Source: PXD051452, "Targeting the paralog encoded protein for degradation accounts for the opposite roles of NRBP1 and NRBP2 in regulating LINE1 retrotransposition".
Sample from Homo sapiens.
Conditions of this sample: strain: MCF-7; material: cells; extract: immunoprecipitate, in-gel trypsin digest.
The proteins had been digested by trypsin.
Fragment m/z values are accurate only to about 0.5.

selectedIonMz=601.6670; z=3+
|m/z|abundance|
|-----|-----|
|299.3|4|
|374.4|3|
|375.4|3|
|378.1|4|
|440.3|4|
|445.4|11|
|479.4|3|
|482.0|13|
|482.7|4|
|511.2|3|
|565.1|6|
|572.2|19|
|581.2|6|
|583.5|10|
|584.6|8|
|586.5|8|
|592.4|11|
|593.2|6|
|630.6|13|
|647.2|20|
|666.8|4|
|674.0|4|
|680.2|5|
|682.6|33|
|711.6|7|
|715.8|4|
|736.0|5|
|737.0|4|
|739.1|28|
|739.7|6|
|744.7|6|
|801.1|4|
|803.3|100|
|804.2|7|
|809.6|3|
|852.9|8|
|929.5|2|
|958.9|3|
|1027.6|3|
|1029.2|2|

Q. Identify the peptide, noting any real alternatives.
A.
- VVGALASQDYRVVAAQR: 0.99

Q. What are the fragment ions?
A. 440.3: b5; 445.4: y4; 482.0: y8++; 511.2: b6; 572.2: b11-H2O++ or b11-NH3++; 630.6: b12++; 647.2: y11++; 682.6: y12++; 739.1: y13++; 803.3: y15++

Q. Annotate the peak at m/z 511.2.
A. m/z: 511.2 | Ion: b6 | Description: the first 6 residues (VVGALA), charge 1+